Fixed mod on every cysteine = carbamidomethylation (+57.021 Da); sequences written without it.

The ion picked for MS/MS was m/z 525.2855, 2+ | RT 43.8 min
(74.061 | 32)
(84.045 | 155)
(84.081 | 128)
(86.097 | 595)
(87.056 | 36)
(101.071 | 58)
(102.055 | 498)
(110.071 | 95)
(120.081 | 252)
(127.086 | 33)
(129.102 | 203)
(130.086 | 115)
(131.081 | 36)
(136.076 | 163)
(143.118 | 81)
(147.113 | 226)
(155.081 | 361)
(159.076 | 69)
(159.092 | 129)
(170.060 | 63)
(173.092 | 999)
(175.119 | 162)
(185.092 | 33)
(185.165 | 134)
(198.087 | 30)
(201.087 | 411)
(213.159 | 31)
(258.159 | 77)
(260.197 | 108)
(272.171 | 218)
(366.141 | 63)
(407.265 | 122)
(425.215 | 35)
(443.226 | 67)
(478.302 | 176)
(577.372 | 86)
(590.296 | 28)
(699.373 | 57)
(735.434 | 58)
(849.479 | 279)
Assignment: AEGGGTVAFLK [99%]
Modified residues: none; Formula: C47H76N12O15; Cleavages seen: 7 of 10; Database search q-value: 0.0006; Source protein: ADP/ATP translocase (PANT1444_LOCUS9932, A0A7S0HHP4); Neutral mass: 1048.556 Da; Peptide ends: one end was not made by the enzyme
Marked peaks:
147.113 y1
260.197 y2
407.265 y3
478.302 y4
577.372 y5
735.434 y7
849.479 y9
201.087 b2
129.102 y1-H2O
130.086 y1-NH3
173.092 a2
131.081 int. GT-CO
159.076 int. GT
74.061 imm. T
84.045 imm. E-H2O
84.081 imm. K-NH3
86.097 imm. L/I
102.055 imm. E
120.081 imm. F

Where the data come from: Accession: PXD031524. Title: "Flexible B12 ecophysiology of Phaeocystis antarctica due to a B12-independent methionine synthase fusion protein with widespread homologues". The sample comes from Phaeocystis antarctica. Digestion was done with trypsin. The peptides were measured on Q Exactive.